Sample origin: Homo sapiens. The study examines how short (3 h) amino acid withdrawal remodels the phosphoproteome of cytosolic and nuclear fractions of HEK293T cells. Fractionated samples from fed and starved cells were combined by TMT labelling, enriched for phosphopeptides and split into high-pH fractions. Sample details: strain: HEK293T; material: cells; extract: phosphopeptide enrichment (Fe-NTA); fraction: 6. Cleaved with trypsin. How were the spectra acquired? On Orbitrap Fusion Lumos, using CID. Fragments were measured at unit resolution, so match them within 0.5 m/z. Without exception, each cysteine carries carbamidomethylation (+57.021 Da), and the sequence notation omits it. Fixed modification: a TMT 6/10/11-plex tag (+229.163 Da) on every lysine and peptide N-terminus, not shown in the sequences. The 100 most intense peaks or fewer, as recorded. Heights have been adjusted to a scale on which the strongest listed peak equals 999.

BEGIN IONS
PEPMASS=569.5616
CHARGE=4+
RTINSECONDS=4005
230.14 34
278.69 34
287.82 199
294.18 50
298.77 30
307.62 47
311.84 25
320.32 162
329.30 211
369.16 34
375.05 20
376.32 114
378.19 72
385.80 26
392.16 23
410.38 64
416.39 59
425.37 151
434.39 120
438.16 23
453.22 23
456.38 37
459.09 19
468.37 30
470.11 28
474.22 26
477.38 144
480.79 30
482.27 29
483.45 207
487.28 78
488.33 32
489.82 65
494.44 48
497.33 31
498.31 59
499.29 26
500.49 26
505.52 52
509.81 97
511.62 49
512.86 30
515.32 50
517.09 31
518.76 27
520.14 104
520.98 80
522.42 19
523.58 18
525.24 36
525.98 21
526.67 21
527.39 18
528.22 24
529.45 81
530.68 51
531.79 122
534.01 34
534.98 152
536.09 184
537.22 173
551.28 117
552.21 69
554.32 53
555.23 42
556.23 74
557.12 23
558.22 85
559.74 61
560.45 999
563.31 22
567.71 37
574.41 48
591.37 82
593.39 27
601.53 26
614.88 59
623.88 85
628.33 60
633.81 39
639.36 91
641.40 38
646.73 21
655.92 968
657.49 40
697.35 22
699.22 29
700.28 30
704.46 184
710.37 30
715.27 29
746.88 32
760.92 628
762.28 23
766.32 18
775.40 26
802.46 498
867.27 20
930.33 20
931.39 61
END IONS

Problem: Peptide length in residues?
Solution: The peptide is 16 residues long.

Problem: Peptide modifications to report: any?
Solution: Yes. Reportable: phosphorylation on T13.

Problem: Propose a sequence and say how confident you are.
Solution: VVSISSEHLEPIT(+79.97)PTK
Confidence: near certain

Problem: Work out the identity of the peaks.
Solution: y3^2+ = 287.82 | b1 = 329.30 | y1 = 376.32 | y6-H3PO4^2+ = 434.39 | y2 = 477.38 | y6^2+ = 483.45 | b8^2+ = 534.98 | y3 = 574.41 | b9^2+ = 591.37 | y9-H3PO4^2+ = 623.88 | b10^2+ = 655.92 | y4-H3PO4 = 657.49 | b11^2+ = 704.46 | b12^2+ = 760.92 | b6 or b13-H3PO4^2+ = 802.46

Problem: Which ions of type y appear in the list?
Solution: y1, y2, y3 and y6.

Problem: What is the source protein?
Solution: Transcription elongation factor SPT5 (SUPT5H, O00267), residues 1022 to 1037.

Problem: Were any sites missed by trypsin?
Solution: It has none.

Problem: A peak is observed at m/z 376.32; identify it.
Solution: The identity of the m/z 376.32 peak is y1: the last residue (K), charge 1+.